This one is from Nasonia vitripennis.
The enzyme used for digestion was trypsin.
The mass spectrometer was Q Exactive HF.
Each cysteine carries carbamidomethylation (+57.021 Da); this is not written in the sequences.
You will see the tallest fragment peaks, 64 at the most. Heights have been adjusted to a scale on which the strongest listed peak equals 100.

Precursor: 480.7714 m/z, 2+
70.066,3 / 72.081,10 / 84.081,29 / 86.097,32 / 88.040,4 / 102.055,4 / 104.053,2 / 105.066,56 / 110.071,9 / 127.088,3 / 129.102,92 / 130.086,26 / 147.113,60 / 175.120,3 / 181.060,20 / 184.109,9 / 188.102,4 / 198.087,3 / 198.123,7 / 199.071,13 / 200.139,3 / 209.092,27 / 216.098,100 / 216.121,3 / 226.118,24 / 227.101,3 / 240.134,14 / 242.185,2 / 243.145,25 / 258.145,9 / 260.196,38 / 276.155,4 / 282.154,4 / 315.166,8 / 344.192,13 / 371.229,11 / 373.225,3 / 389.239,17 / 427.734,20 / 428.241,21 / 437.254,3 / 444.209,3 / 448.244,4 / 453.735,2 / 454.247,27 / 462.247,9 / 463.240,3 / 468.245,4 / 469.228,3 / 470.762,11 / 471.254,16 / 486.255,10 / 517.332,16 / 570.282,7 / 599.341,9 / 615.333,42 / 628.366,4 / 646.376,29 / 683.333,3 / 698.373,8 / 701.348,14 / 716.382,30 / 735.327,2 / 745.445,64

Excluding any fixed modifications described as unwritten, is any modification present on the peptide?
None to report.

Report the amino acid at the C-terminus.
K, lysine.

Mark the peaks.
72.081 → imm(V)
84.081 → imm(K-17)
86.097 → imm(L/I)
102.055 → imm(E)
129.102 → y1-18
130.086 → y1-17
147.113 → y1
188.102 → a2
198.087 → b2-18
199.071 → b2-17
216.098 → b2
240.134 → int. EK-18
242.185 → y2-18
258.145 → int. EK
260.196 → y2
315.166 → b3
371.229 → y3-18
373.225 → y6^2
389.239 → y3
437.254 → y7^2
444.209 → b4
486.255 → int. VEKE
517.332 → y4
628.366 → y5-18
646.376 → y5
683.333 → b6-18
701.348 → b6
745.445 → y6

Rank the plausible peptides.
SQVEKELK (prob. 99%)